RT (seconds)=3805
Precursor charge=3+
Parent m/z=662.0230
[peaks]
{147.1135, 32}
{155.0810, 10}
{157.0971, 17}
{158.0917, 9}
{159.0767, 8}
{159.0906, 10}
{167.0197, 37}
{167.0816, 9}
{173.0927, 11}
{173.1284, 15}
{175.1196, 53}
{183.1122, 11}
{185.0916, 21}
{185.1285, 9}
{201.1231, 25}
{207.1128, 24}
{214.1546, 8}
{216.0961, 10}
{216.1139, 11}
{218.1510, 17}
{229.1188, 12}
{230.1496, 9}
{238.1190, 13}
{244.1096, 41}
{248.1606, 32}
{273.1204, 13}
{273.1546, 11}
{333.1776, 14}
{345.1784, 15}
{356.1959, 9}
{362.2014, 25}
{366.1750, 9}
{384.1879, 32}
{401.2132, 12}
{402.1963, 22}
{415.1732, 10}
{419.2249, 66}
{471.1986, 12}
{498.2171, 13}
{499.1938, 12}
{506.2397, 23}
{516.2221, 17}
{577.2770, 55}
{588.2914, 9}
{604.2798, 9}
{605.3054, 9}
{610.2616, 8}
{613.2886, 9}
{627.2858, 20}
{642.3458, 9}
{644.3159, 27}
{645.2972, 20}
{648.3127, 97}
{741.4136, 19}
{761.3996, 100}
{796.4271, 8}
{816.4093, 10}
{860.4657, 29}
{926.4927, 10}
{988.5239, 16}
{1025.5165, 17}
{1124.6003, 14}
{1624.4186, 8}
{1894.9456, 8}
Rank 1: VKDPSLTPSAQVLAAMAER, 0.90
PTMs: none
Calculated mass: 1983.0459 Da
Matched intensity: 38%
Neutral mass: 1983.047 Da
Stretches of unproven order: V1-T7, P8-A10, M16-E18
Annotated peaks:
* 158.0917 = y1-NH3
* 175.1196 = y1
* 362.2014 = b7-H2O²⁺
* 384.1879 = PSAQ internal
* 506.2397 = y4
* 577.2770 = y5
* 648.3127 = y6
* 741.4136 = b7
* 761.3996 = y7
* 796.4271 = b16-H2O²⁺
* 860.4657 = y8
* 988.5239 = y9
* 1124.6003 = b11

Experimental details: The digesting enzyme was trypsin. Acquired on Q Exactive with HCD.